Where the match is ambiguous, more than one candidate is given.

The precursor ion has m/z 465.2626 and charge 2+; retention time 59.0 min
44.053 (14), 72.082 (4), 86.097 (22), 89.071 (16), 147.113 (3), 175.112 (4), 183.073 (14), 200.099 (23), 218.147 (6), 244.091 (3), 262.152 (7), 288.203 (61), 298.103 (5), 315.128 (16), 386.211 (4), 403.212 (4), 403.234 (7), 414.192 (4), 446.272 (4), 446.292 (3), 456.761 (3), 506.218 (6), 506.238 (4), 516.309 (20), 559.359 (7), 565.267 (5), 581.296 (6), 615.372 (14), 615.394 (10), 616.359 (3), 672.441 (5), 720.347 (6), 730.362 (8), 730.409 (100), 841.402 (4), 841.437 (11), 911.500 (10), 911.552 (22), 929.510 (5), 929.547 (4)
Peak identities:
- y(1) +R, 175.112
- y(2) +I, 288.203
- y(3) +D, 403.234
- y(4) +L, 516.309
- y(5) +V, 615.372
- y(6) +D, 730.409
- b(2) +AQ, 200.099
- b(3) +D, 315.128
- b(4) +V, 414.192
- y(3)-17, 386.211
- y(7)-17, 841.437
- b(2)-17, 183.073
- b(3)-17, 298.103
- precursor-17^2+, 456.761
- QD internal, 244.091
- imm V, 72.082
- imm L/I, 86.097
Sequences that fit:
* AQDVLDIR 0.99
Modified residues: none; Elemental formula: C39H68N12O14; Calculated monoisotopic mass: 928.4978 Da; Matched intensity: 66%; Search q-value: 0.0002; Protein match: Pyruvate kinase (Lreu_0751, A5VJJ1); Protein positions: 198-205; Observed mass: 928.511 Da; Order not shown by the fragments: A1-Q2

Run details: Cells removed by repeated centrifugation and 0.45 µm filtration; vesicles pelleted by ultracentrifugation. Pellets lysed by pressure in n-propanol/ammonium bicarbonate; pressure-cycling trypsin digestion; C18 nano-LC 180 min gradient, TripleTOF 5600 data-dependent MS/MS. Conditions of this sample: organism: Lactobacillus reuteri; strain: ATCC 23272; material: cell pellet; time: 60 h growth; medium: MRS broth, anaerobic. Digestion: trypsin. What were the spectra measured on? TripleTOF 5600.